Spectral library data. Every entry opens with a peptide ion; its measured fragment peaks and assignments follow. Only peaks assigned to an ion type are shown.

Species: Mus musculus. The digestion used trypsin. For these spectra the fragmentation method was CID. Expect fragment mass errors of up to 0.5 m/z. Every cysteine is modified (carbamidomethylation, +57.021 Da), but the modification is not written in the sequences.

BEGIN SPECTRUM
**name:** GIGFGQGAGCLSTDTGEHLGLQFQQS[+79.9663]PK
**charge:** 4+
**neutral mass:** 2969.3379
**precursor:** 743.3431
    977.34 → 10000 (y17(2+))
    933.61 → 9038 (y16(2+))
    718.90 → 6051 (prec-98(4+))
    825.64 → 5353 (y14(2+))
    958.72 → 3362 (b20(2+))
    883.23 → 3245 (y15(2+))
    814.47 → 2234 (y6)
    905.45 → 1888 (b10)
    1018.55 → 1362 (b11)
    815.62 → 1303 (y6 isotope)
    539.32 → 1210 (y4)
END SPECTRUM
How sure: 99%